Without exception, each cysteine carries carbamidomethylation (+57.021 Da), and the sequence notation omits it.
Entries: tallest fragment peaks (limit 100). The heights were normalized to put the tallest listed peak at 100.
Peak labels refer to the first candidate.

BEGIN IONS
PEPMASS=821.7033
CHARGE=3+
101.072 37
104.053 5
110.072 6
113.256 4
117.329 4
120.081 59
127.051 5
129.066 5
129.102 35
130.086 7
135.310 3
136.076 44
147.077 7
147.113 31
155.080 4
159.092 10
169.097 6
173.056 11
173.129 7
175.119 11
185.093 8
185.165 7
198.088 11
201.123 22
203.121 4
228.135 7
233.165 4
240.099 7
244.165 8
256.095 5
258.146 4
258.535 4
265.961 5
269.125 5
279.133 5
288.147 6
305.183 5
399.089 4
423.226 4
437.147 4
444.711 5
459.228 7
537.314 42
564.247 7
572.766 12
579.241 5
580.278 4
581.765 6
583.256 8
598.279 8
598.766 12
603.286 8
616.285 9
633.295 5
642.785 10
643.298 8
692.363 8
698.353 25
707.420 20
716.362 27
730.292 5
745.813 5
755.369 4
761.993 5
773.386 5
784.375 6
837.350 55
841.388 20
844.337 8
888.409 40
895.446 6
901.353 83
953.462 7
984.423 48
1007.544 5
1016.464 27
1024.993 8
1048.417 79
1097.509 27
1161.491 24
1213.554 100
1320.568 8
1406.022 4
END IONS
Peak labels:
101.072	Q immonium
104.053	M immonium
120.081	F immonium
129.102	y1-H2O+
130.086	y1-NH3+
147.113	y1+
173.056	GD internal
173.129	SI-CO internal
201.123	SI internal
258.146	y2-H2O+
423.226	y3+
437.147	CFE internal
459.228	b4+
583.256	y4+
603.286	b6+
698.353	b7-H2O+
716.362	b7+
730.292	y5+
755.369	b8-H2O+
773.386	b8+
837.350	y14-NH3++
844.337	y6+
888.409	b9+
901.353	y7+
984.423	y8-CH4SO+
1016.464	b10+
1048.417	y8+
1097.509	y9-CH4SO+
1161.491	y9+
1213.554	b12-H2O+
Proposed peptide: TPIM(ox)GSIGDQQSALFGNM(ox)CFEK
Confidence: firm
Precursor mass error: -1.4 ppm
Bond coverage: 14 of 21
Measured neutral mass: 2462.088 Da

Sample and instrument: The sample comes from Trypanosoma brucei. The study asks which proteins lie close to the flagellar tip protein CARP3, which is needed for social motility and tsetse fly salivary gland colonization in Trypanosoma brucei. Experimental condition: material: cells; time: bloodstream form. Digest: trypsin. Run on Q Exactive. Processing: isotope clusters collapsed and converted to charge 1; other peaks left as measured.